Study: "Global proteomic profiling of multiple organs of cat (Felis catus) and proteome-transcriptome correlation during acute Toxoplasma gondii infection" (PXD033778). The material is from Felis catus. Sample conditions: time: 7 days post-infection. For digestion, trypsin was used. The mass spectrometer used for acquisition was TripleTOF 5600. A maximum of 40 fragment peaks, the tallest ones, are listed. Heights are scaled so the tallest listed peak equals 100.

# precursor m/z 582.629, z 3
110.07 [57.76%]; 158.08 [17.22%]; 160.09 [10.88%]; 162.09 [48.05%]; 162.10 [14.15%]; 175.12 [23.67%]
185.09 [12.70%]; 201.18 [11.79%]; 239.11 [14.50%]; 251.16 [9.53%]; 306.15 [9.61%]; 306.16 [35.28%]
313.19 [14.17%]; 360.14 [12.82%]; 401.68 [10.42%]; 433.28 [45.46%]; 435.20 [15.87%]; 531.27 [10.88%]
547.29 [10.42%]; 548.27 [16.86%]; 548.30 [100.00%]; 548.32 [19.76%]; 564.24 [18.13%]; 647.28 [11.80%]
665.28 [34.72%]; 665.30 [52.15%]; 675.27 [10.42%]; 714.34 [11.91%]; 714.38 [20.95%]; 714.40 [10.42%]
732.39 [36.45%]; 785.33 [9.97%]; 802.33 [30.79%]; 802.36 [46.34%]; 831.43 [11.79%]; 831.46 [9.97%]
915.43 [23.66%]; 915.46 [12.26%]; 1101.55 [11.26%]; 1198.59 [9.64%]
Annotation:
110.07	imm(H)
175.12	y1
185.09	int(PS)
306.16	y2
360.14	int(TEE)
401.68	y6 2+
433.28	b1
435.20	y3
531.27	b2-NH3
548.30	b2
564.24	y4
647.28	y5-H2O
665.30	y5
714.38	b4-H2O
732.39	b4
785.33	y6-NH3
802.36	y6
831.46	b5
915.43	y7
1101.55	y9
1198.59	y10
Best candidate: (+304.21)-QDPSVLHTEEMR
Confidence: 99%
Formula: C66[13C]7H120N21[15N]O25S; Share of listed intensity explained: 64%; Order taken from the database: none